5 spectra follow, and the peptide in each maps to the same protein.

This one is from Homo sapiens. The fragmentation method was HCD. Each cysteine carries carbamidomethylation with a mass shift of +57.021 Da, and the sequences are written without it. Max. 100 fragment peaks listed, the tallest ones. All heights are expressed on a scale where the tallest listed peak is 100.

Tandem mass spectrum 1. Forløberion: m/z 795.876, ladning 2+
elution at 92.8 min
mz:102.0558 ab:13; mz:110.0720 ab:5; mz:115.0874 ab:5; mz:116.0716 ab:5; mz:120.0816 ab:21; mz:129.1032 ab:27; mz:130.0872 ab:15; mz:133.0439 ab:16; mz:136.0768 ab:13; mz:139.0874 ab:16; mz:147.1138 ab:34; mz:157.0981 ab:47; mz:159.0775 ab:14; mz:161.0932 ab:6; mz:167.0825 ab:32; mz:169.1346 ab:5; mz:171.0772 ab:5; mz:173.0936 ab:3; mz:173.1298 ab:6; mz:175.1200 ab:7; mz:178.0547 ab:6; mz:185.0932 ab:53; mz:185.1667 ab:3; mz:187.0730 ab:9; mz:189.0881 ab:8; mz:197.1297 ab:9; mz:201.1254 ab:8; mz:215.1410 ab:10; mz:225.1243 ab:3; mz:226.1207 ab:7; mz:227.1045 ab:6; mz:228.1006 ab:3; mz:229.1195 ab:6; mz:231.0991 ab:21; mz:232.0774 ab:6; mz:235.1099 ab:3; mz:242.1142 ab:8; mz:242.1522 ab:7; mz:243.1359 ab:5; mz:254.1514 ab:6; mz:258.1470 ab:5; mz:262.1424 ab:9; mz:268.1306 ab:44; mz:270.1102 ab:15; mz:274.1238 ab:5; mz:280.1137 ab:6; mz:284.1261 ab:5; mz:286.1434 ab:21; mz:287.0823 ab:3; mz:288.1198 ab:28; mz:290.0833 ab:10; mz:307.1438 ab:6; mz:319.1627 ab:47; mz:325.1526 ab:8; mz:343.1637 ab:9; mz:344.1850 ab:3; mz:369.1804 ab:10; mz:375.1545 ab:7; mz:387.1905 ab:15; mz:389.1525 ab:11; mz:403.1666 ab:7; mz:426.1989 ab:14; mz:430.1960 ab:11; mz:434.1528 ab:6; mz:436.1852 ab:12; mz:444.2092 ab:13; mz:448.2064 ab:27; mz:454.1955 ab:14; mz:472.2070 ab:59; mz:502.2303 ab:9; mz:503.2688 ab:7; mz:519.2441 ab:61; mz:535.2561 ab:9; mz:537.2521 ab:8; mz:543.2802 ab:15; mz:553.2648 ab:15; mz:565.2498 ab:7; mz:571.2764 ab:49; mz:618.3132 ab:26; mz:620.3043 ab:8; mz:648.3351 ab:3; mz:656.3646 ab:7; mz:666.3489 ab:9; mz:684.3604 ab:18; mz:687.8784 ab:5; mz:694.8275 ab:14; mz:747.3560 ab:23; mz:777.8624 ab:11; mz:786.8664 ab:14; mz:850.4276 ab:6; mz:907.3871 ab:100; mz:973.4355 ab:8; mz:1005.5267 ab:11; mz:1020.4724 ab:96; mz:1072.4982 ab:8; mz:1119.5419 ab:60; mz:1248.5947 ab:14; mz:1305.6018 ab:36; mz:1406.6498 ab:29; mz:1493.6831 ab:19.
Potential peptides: {"PSTGEVICQ[Deamidated]VAEGDK": 0.99}
Fragment ions: [(147.1138, "y1 +K"), (262.1424, "y2 +D"), (319.1627, "y3 +G"), (448.2064, "y4 +E"), (519.2441, "y5 +A"), (618.3132, "y6 +V"), (747.3560, "y7 +Q[Deamidated]"), (907.3871, "y8 +C"), (454.1955, "y8++"), (1020.4724, "y9 +I"), (1119.5419, "y10 +V"), (1248.5947, "y11 +E"), (1305.6018, "y12 +G"), (1406.6498, "y13 +T"), (1493.6831, "y14 +S"), (185.0932, "b2 +PS"), (286.1434, "b3 +T"), (343.1637, "b4 +G"), (472.2070, "b5 +E"), (571.2764, "b6 +V"), (684.3604, "b7 +I"), (973.4355, "b9 +CQ[Deamidated]"), (1072.4982, "b10 +V"), (129.1032, "y1-H2O"), (130.0872, "y1-NH3"), (430.1960, "y4-H2O"), (502.2303, "y9-NH3++"), (694.8275, "y13-H2O++"), (167.0825, "b2-H2O"), (268.1306, "b3-H2O"), (325.1526, "b4-H2O"), (553.2648, "b6-H2O"), (666.3489, "b7-H2O"), (157.0981, "a2"), (258.1470, "a3"), (444.2092, "a5"), (543.2802, "a6"), (656.3646, "a7"), (786.8664, "precursor-H2O++"), (159.0775, "internal TG"), (161.0932, "internal ST-CO"), (171.0772, "internal ST-H2O"), (187.0730, "internal GE"), (189.0881, "internal ST"), (201.1254, "internal EV-CO"), (229.1195, "internal EV"), (270.1102, "internal TGE-H2O"), (274.1238, "internal IC"), (288.1198, "internal TGE"), (290.0833, "internal CQ[Deamidated]"), (375.1545, "internal STGE"), (387.1905, "internal TGEV"), (389.1525, "internal CQ[Deamidated]V"), (403.1666, "internal ICQ[Deamidated]"), (102.0558, "immonium E"), (133.0439, "immonium C(cam)")]

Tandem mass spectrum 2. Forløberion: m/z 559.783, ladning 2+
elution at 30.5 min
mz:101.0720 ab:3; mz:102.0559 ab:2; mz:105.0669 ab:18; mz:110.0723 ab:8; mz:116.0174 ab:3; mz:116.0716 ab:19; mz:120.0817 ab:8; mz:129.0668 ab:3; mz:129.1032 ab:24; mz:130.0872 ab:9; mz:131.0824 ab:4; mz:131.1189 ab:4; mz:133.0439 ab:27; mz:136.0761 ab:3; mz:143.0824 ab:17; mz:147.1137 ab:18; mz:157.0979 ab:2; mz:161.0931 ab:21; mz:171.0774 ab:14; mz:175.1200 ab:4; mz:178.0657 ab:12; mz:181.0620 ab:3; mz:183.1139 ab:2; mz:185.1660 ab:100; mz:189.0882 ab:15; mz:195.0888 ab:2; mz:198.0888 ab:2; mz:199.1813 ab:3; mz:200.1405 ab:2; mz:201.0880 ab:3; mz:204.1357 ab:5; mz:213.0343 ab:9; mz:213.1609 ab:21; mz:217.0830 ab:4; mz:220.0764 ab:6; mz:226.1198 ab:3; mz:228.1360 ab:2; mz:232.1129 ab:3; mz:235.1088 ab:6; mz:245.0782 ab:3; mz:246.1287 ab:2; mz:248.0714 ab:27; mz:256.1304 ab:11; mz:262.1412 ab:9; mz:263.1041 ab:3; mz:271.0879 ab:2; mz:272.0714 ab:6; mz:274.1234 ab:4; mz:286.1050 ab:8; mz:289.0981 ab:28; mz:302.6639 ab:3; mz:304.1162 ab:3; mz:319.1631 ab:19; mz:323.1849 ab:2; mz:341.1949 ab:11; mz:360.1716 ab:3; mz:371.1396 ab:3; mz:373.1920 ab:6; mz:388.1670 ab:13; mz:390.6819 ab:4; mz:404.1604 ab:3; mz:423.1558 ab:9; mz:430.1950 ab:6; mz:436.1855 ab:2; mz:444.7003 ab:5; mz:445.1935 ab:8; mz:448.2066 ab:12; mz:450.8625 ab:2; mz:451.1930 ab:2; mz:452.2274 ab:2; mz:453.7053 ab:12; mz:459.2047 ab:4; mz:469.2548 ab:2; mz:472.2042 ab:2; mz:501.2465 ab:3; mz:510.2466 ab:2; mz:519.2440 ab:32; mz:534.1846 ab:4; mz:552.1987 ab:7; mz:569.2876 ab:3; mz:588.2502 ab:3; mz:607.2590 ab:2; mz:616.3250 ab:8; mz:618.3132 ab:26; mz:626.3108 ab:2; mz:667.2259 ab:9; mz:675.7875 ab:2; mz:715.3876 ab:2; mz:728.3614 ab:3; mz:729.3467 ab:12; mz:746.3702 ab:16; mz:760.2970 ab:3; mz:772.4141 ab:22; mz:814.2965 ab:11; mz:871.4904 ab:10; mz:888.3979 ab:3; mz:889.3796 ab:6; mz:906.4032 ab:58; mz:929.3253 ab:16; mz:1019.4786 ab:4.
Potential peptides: {"VICQVAEGDK": 0.99}
Fragment ions: [(147.1137, "y1 +K"), (262.1412, "y2 +D"), (319.1631, "y3 +G"), (448.2066, "y4 +E"), (519.2440, "y5 +A"), (618.3132, "y6 +V"), (746.3702, "y7 +Q"), (906.4032, "y8 +C"), (453.7053, "y8++"), (1019.4786, "y9 +I"), (510.2466, "y9++"), (213.1609, "b2 +VI"), (373.1920, "b3 +C"), (501.2465, "b4 +Q"), (129.1032, "y1-H2O"), (130.0872, "y1-NH3"), (430.1950, "y4-H2O"), (728.3614, "y7-H2O"), (729.3467, "y7-NH3"), (888.3979, "y8-H2O"), (889.3796, "y8-NH3"), (444.7003, "y8-H2O++"), (445.1935, "y8-NH3++"), (185.1660, "a2"), (200.1405, "internal QV-CO"), (201.0880, "internal AE"), (228.1360, "internal QV"), (246.1287, "internal IC-CO"), (274.1234, "internal IC"), (289.0981, "internal CQ"), (388.1670, "internal CQV"), (459.2047, "internal CQVA"), (101.0720, "immonium Q"), (102.0559, "immonium E"), (133.0439, "immonium C(cam)")]

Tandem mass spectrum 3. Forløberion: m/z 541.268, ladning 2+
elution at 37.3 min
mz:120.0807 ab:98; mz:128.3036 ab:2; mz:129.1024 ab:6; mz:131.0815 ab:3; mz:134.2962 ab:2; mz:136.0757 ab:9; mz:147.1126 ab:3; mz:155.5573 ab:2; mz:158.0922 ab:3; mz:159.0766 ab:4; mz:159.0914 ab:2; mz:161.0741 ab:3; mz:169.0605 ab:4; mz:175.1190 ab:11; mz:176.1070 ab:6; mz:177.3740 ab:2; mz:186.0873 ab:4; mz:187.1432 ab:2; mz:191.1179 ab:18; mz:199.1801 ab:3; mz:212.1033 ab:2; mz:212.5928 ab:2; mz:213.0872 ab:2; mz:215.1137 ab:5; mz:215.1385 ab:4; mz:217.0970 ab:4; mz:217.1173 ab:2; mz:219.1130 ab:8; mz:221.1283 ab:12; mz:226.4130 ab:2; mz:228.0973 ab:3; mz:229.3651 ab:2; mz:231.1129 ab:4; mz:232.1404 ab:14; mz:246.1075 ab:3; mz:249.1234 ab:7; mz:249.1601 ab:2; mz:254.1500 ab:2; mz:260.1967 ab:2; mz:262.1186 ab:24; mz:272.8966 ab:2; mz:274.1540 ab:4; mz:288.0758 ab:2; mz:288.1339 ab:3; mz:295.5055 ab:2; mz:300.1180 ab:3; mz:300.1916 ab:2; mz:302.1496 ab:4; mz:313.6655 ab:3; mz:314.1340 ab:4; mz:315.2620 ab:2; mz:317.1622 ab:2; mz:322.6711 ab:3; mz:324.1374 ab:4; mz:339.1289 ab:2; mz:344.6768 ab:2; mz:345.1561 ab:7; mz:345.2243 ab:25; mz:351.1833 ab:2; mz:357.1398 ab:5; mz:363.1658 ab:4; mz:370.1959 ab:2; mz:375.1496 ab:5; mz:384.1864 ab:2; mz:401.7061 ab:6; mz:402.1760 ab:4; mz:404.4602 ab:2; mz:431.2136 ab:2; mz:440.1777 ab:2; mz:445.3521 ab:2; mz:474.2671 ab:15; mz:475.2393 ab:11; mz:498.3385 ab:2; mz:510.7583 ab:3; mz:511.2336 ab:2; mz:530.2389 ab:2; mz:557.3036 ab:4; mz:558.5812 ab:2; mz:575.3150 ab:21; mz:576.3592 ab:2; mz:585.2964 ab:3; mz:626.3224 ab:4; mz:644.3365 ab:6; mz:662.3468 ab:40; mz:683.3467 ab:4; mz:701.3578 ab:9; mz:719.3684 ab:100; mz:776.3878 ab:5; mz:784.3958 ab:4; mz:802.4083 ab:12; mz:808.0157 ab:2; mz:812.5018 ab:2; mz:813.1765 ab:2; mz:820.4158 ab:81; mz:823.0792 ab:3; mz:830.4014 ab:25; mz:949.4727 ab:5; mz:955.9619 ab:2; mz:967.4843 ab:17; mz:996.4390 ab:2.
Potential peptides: {"[Carbamyl]-AFTGSTEIGR": 0.99}
Fragment ions: [(175.1190, "y1 +R"), (232.1404, "y2 +G"), (345.2243, "y3 +I"), (474.2671, "y4 +E"), (575.3150, "y5 +T"), (662.3468, "y6 +S"), (719.3684, "y7 +G"), (820.4158, "y8 +T"), (967.4843, "y9 +F"), (262.1186, "b2 +[Carbamyl]-AF"), (363.1658, "b3 +T"), (158.0922, "y1-NH3"), (215.1137, "y2-NH3"), (557.3036, "y5-H2O"), (644.3365, "y6-H2O"), (322.6711, "y6-H2O++"), (701.3578, "y7-H2O"), (351.1833, "y7-H2O++"), (802.4083, "y8-H2O"), (401.7061, "y8-H2O++"), (949.4727, "y9-H2O"), (475.2393, "y9-H2O++"), (345.1561, "b3-H2O"), (402.1760, "b4-H2O"), (131.0815, "internal TG-CO"), (159.0766, "internal TG"), (221.1283, "internal FT-CO"), (228.0973, "internal TGS-H2O"), (231.1129, "internal FT-H2O"), (246.1075, "internal TGS"), (249.1234, "internal FT"), (375.1496, "internal GSTE"), (431.2136, "internal STEI"), (120.0807, "immonium F")]

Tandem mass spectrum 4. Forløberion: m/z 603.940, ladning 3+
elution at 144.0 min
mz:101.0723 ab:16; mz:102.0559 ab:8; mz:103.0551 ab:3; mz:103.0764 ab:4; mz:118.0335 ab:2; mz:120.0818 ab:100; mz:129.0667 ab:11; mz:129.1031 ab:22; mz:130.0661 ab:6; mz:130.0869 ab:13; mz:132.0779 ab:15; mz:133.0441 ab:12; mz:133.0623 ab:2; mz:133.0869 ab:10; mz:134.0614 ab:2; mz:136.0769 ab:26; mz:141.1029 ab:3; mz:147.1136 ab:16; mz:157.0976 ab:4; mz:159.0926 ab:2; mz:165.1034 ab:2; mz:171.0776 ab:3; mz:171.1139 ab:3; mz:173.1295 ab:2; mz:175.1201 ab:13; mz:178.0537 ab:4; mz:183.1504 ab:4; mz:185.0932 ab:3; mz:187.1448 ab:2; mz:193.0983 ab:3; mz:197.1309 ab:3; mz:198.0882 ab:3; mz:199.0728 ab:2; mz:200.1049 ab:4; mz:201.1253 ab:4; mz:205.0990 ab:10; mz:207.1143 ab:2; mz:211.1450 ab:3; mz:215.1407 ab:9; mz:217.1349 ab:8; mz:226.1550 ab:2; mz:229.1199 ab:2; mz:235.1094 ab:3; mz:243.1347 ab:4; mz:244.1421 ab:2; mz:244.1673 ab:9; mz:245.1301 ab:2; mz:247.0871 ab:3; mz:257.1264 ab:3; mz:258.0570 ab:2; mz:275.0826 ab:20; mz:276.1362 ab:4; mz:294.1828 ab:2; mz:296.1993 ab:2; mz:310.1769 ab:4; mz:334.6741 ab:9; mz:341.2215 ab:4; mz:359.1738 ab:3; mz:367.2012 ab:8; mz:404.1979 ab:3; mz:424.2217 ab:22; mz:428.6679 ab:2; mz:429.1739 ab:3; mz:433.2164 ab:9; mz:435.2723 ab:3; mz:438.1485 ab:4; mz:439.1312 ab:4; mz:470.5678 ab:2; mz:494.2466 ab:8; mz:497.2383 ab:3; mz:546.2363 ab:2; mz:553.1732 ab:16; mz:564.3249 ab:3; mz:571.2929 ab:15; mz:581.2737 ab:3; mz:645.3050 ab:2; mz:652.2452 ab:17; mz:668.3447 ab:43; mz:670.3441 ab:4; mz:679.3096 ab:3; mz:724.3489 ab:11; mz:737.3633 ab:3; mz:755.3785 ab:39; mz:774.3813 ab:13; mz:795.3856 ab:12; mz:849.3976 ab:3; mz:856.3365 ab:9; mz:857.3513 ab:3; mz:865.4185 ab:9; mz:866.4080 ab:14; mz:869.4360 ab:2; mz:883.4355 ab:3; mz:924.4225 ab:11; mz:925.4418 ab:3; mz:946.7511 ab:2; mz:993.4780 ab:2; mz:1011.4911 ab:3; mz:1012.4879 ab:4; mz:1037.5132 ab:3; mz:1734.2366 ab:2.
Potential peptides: {"NCYDVFGAQSPFGGYK": 0.99}
Fragment ions: [(147.1136, "y1 +K"), (310.1769, "y2 +Y"), (367.2012, "y3 +G"), (424.2217, "y4 +G"), (571.2929, "y5 +F"), (668.3447, "y6 +P"), (334.6741, "y6++"), (755.3785, "y7 +S"), (883.4355, "y8 +Q"), (1011.4911, "y10 +GA"), (275.0826, "b2 +NC"), (438.1485, "b3 +Y"), (553.1732, "b4 +D"), (652.2452, "b5 +V"), (856.3365, "b7 +FG"), (129.1031, "y1-H2O"), (130.0869, "y1-NH3"), (737.3633, "y7-H2O"), (865.4185, "y8-H2O"), (866.4080, "y8-NH3"), (433.2164, "y8-H2O++"), (993.4780, "y10-H2O"), (497.2383, "y10-H2O++"), (258.0570, "b2-NH3"), (247.0871, "a2"), (129.0667, "internal GA"), (157.0976, "internal SP-CO"), (185.0932, "internal SP"), (200.1049, "internal AQ"), (205.0990, "internal FG"), (217.1349, "internal PF-CO"), (245.1301, "internal PF"), (257.1264, "internal GAQ"), (276.1362, "internal FGA"), (359.1738, "internal PFGG"), (404.1979, "internal FGAQ"), (439.1312, "internal CYD"), (101.0723, "immonium Q"), (120.0818, "immonium F"), (133.0441, "immonium C(cam)"), (136.0769, "immonium Y"), (1012.4879, "y10 isotope")]

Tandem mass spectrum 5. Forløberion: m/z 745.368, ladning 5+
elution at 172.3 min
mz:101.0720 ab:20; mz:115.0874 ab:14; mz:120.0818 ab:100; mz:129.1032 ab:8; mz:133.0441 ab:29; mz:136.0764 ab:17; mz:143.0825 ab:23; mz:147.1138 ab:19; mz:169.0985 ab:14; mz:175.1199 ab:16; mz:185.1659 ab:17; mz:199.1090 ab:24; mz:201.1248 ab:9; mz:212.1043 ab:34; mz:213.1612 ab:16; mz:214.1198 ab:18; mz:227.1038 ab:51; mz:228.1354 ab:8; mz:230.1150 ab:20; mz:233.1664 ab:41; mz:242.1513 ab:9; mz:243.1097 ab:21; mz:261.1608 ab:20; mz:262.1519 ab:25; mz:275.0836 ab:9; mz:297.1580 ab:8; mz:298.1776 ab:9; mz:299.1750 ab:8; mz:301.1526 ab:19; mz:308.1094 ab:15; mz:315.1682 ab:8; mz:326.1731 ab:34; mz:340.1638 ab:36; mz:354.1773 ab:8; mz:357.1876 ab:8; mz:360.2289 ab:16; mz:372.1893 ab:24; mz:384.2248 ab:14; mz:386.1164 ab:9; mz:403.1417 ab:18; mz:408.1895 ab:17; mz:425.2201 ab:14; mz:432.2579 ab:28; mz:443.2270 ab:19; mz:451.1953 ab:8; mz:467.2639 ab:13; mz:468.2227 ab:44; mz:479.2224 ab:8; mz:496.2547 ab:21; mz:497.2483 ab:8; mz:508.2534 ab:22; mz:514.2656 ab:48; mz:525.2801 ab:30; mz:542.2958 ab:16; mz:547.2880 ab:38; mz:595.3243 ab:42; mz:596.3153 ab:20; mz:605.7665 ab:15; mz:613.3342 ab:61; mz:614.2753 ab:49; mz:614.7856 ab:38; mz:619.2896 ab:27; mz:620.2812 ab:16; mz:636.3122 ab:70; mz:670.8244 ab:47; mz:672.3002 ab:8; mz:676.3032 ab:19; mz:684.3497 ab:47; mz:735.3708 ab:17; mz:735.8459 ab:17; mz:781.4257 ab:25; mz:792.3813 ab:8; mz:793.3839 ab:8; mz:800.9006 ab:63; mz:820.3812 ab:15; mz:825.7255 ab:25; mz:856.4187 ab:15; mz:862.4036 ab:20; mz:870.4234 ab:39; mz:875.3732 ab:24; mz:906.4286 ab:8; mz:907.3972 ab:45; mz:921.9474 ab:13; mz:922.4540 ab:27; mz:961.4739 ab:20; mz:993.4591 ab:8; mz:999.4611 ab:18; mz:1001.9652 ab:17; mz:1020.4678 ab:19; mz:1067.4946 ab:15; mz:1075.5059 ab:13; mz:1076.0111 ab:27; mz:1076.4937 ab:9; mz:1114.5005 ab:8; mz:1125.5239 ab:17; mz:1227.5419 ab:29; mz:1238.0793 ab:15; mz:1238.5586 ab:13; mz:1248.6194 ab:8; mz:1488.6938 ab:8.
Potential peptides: {"AAATQAVPAPNQQPEVFCNQIFINNEWHDAVSR": 0.99}
Fragment ions: [(175.1199, "y1 +R"), (262.1519, "y2 +S"), (432.2579, "y4 +AV"), (547.2880, "y5 +D"), (684.3497, "y6 +H"), (870.4234, "y7 +W"), (999.4611, "y8 +E"), (1227.5419, "y10 +NN"), (614.2753, "y10++"), (670.8244, "y11++ +I"), (800.9006, "y13++ +IF"), (921.9474, "y15++ +NQ"), (1001.9652, "y16++ +C"), (1075.5059, "y17++ +F"), (793.3839, "y19+++ +EV"), (1238.0793, "y20++ +P"), (825.7255, "y20+++"), (143.0825, "b2 +AA"), (214.1198, "b3 +A"), (315.1682, "b4 +T"), (443.2270, "b5 +Q"), (514.2656, "b6 +A"), (613.3342, "b7 +V"), (781.4257, "b9 +PA"), (605.7665, "y10-NH3++"), (735.8459, "y12-NH3++"), (792.3813, "y13-NH3++"), (856.4187, "y14-NH3++"), (993.4591, "y16-NH3++"), (297.1580, "b4-H2O"), (425.2201, "b5-H2O"), (496.2547, "b6-H2O"), (595.3243, "b7-H2O"), (596.3153, "b7-NH3"), (115.0874, "a2"), (169.0985, "internal PA"), (199.1090, "internal PE-CO"), (212.1043, "internal PN"), (227.1038, "internal PE"), (228.1354, "internal IN"), (230.1150, "internal TQ"), (233.1664, "internal IF-CO"), (242.1513, "internal QI"), (243.1097, "internal NQ"), (261.1608, "internal IF"), (275.0836, "internal CN"), (299.1750, "internal QAV"), (301.1526, "internal ATQ"), (308.1094, "internal FC"), (326.1731, "internal PEV"), (340.1638, "internal PNQ"), (354.1773, "internal QQP"), (372.1893, "internal AATQ"), (403.1417, "internal CNQ"), (468.2227, "internal PNQQ"), (508.2534, "internal PAPNQ"), (636.3122, "internal PAPNQQ"), (101.0720, "immonium Q"), (120.0818, "immonium F"), (133.0441, "immonium C(cam)"), (922.4540, "y15++ isotope"), (1076.0111, "y17++ isotope")]

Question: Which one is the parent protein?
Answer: Aldehyde dehydrogenase, mitochondrial (ALDH2, P05091).

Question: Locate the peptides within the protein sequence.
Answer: AAATQAVPAPNQQPEVFCNQIFINNEWHDAVSR (19-51), PSTGEVICQVAEGDK (59-73), VICQVAEGDK (64-73), AFTGSTEIGR (259-268), NCYDVFGAQSPFGGYK (471-486).

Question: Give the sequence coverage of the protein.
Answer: Out of 517 residues, 74; that is 14%.